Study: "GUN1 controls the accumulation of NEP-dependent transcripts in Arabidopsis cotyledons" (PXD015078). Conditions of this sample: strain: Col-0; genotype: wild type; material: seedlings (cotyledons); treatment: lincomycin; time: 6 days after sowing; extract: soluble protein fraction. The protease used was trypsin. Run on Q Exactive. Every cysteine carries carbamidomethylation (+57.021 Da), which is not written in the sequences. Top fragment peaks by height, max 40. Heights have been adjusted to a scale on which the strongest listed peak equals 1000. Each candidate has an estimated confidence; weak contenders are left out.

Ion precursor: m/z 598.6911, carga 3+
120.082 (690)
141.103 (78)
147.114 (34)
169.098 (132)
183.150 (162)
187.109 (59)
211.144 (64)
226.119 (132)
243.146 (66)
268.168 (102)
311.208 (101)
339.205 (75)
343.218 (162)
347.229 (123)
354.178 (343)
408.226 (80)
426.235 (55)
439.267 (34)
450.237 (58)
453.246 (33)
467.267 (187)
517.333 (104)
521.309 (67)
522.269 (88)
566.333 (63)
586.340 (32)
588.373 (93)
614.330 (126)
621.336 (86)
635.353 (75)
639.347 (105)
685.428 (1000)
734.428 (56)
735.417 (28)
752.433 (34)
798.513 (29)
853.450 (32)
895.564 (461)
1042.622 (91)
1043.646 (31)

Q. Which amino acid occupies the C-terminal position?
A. Lysine, written K.

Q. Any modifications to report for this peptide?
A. None to report.

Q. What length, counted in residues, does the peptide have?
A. 18 residues in total.

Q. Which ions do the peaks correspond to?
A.
147.11  y1 +K
347.23  y3 +SL
517.33  y5 +GI
588.37  y6 +A
685.43  y7 +P
343.22  y7(2+)
798.51  y8 +I
895.56  y9 +P
1042.62  y10 +F
187.11  b2 +VS
639.35  b7
752.43  b8 +I
169.10  b2-18
268.17  b3-18
621.34  b7-18
734.43  b8-18
735.42  b8-17
183.15  int. PI-28
211.14  int. PI
226.12  int. PAG
339.21  int. IPAG
354.18  int. PAGQ
426.24  int. PAGIS
614.33  int. PAGQIF
120.08  immonium F

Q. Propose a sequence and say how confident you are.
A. VSVPAGQIFPIPAGISLK
Estimated confidence: very strong
Competing matches: none found

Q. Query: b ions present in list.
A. b2, b7 and b8.

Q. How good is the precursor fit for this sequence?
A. A theoretical m/z of 598.6890 puts the error at +3.5 ppm.